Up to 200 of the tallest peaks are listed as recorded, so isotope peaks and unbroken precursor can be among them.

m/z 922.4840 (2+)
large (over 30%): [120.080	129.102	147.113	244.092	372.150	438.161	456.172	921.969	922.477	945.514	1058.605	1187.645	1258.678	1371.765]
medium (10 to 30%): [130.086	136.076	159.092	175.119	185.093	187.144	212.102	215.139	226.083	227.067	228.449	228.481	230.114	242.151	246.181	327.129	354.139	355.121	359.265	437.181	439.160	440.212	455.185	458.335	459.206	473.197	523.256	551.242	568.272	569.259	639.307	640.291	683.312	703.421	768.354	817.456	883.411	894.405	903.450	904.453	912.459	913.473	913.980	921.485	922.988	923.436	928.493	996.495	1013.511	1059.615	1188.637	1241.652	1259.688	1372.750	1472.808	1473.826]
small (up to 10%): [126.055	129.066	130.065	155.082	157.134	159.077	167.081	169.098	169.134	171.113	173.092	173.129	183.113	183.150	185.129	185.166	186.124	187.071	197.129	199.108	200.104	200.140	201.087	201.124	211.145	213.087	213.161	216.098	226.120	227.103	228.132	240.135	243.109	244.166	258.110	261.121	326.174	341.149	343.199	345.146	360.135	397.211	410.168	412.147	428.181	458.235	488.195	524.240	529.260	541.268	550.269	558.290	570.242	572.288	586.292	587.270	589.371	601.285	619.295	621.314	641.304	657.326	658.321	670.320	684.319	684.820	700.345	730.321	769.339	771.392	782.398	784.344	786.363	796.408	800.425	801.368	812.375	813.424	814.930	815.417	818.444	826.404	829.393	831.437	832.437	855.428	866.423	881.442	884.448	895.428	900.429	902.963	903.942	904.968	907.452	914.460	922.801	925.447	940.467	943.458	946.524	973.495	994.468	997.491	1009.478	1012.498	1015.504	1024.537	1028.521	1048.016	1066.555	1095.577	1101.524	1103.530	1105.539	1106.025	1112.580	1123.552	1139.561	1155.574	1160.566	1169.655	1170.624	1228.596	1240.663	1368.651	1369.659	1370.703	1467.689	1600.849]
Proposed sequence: QDQTLAELQNNMVLVK
How sure: high
Lower-ranked matches: -
PTMs: none
Formula: C78H134N22O27S
Calculated monoisotopic mass: 1842.9509 Da
Explained intensity: 51%
Backbone bonds with an ion: 14 of 15
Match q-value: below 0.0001
Organism: Homo sapiens
Precursor neutral mass: 1842.953 Da
Residues whose order the peaks leave open: Q1-D2
Peaks accounted for: 129.102 is y1-H2O, 130.086 is y1-NH3, 147.113 is y1, 157.134 is internal-LA-CO, 173.092 is internal-AE-CO, 185.129 is internal-LA, 185.166 is internal-VL-CO, 187.144 is internal-TL-CO, 197.129 is internal-TL-H2O, 201.087 is internal-AE, 212.102 is internal-QT-H2O, 213.161 is internal-VL, 215.139 is internal-TL, 216.098 is a2, 226.083 is b2-H2O, 227.067 is b2-NH3, 230.114 is internal-QT, 242.151 is internal-LQ, 243.109 is internal-QN, 244.092 is b2, 246.181 is y2, 343.199 is internal-QTL, 354.139 is b3-H2O, 355.121 is b3-NH3, 359.265 is y3, 360.135 is internal-NNM, 372.150 is b3, 455.185 is b4-H2O, 456.172 is b4-NH3, 458.335 is y4, 473.197 is b4, 558.290 is a5, 568.272 is b5-H2O, 569.259 is b5-NH3, 586.292 is b5, 589.371 is y5, 639.307 is b6-H2O, 640.291 is b6-NH3, 657.326 is b6, 703.421 is y6, 768.354 is b7-H2O, 769.339 is b7-NH3, 786.363 is b7, 800.425 is y7-NH3, 817.456 is y7, 881.442 is b8-H2O, 913.473 is p-H2O++, 913.980 is p-H2O++ M+1, 922.477 is p++, 928.493 is y8-NH3, 945.514 is y8, 946.524 is y8 M+1, 1009.478 is b9-H2O, 1058.605 is y9, 1059.615 is y9 M+1, 1123.552 is b10-H2O, 1170.624 is y10-NH3, 1187.645 is y10, 1240.663 is y11-H2O, 1241.652 is y11-NH3, 1258.678 is y11, 1259.688 is y11 M+1, 1371.765 is y12, 1467.689 is b13-H2O, 1472.808 is y13, 1600.849 is y14

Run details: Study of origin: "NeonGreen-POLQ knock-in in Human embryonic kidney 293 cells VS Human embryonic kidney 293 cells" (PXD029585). Sample source (organism): Homo sapiens. Conditions of this sample: strain: HEK-293T; material: nuclear extract; extract: mNeonGreen-Trap immunoprecipitation. The enzyme used for digestion was trypsin. For these measurements the instrument was Orbitrap Exploris 480 and fragmentation was done by HCD.